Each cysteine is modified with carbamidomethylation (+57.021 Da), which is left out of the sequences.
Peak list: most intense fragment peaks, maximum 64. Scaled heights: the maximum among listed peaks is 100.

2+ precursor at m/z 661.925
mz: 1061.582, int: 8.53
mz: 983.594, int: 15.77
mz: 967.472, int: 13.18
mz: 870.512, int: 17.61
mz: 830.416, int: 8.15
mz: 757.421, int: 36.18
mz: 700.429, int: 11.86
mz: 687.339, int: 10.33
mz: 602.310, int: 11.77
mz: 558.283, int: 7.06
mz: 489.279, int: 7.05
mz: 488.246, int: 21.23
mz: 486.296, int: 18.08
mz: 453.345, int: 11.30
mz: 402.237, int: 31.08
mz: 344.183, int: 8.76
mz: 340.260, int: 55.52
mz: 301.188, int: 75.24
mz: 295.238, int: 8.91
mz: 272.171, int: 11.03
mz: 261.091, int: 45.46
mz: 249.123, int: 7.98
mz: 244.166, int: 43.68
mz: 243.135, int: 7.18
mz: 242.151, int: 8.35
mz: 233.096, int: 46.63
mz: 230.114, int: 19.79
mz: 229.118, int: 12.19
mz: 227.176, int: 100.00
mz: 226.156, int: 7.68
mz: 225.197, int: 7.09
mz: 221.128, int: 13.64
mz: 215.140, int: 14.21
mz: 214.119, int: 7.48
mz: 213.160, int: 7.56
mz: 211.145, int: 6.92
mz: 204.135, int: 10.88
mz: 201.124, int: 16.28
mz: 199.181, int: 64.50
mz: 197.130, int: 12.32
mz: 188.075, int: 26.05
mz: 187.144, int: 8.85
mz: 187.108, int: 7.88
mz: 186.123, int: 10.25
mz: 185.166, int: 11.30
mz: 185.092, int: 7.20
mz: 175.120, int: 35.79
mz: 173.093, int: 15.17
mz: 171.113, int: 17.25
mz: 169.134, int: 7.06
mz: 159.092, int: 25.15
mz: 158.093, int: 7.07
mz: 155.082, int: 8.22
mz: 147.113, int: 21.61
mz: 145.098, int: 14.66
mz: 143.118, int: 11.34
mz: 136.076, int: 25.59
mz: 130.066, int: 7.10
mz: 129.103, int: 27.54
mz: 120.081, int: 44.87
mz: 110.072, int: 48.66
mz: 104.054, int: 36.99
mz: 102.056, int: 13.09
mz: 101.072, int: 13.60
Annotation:
| m/z | ion |
|---|---|
| 147.113 | y(1)+ +K |
| 204.135 | y(2)+ +G |
| 301.188 | y(3)+ +P |
| 402.237 | y(4)+ +T |
| 757.421 | y(8)+ |
| 870.512 | y(9)+ +L |
| 983.594 | y(10)+ +L |
| 227.176 | b(2)+ +LL |
| 340.260 | b(3)+ +I |
| 453.345 | b(4)+ +L |
| 129.103 | y(1)-H2O+ |
| 186.123 | y(2)-H2O+ |
| 187.108 | y(2)-NH3+ |
| 199.181 | a(2)+ |
Candidate sequences:
  LLILLGNALTPGK - 99%
Modifications: none | Calculated monoisotopic mass: 1321.8333 Da | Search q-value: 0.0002 | From protein: Magnesium and cobalt efflux protein CorC (corC1, A0ABY3Z7B4) | Position in protein: 143-155 | Taxon: Streptomyces rimosus | Observed mass: 1321.835 Da | Order not shown by the fragments: G6-L9

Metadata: Species of origin: Streptomyces rimosus subsp. rimosus. Sample conditions: material: cells. Cleavage enzyme: trypsin. The mass spectrometer used for acquisition was Q Exactive HF. The software merged each recognised isotope cluster into one peak at charge 1.